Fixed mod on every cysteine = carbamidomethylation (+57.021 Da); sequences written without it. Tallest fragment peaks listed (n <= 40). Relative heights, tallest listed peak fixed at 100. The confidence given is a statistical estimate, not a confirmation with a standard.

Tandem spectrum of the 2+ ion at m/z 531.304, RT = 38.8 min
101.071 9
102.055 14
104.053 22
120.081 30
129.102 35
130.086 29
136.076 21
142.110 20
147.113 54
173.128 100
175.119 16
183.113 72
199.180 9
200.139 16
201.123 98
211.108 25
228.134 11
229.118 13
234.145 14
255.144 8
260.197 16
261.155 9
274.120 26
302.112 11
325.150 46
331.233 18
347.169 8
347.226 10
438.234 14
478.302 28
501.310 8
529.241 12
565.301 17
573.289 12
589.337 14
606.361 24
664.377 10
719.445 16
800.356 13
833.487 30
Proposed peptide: EVNLQFAIK, probability 0.99
Mods: none; Chemical formula: C49H80N12O14; Monoisotopic mass: 1060.5917 Da; Matched intensity: 57%; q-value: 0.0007
Fragment matches:
101.071 9 imm(Q)
102.055 14 a1
104.053 22 ?
120.081 30 imm(F)
129.102 35 y1-H2O
130.086 29 y1-NH3
136.076 21 ?
142.110 20 ?
147.113 54 y1
173.128 100 ?
175.119 16 ?
183.113 72 ?
199.180 9 ?
200.139 16 int. NL-CO
201.123 98 a2
211.108 25 b2-H2O
228.134 11 int. NL
229.118 13 b2
234.145 14 ?
255.144 8 ?
260.197 16 y2
261.155 9 ?
274.120 26 ?
302.112 11 ?
325.150 46 b3-H2O
331.233 18 y3
347.169 8 int. QFA
347.226 10 ?
438.234 14 b4-H2O
478.302 28 y4
501.310 8 ?
529.241 12 ?
565.301 17 ?
573.289 12 ?
589.337 14 y5-NH3
606.361 24 y5
664.377 10 ?
719.445 16 y6
800.356 13 ?
833.487 30 y7
Likely interfering peptide: LPSACVGDMVM[+15.9949]ATVK (3+, m/z 532.26): y3 347.226, b5 529.241, y5 565.301, b8 800.356

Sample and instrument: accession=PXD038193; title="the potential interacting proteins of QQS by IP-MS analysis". The sample is from Arabidopsis thaliana. The study looks for proteins that interact with QQS in Arabidopsis anthers at flower stages 12-15. Anthers from plants overexpressing tagged QQS (35S:QQS-Flag or 35S:QQS-GFP) and from wild type were immunoprecipitated with anti-FLAG or anti-GFP and analysed by MS. Wild type serves as the background control for each tag. Sample details: material: anthers; time: flower stage 12-15; genotype: QQS overexpression (35S:QQS-GFP); extract: anti-GFP immunoprecipitation. The proteins had been digested by trypsin. Fragmentation by HCD; spectra measured on LTQ.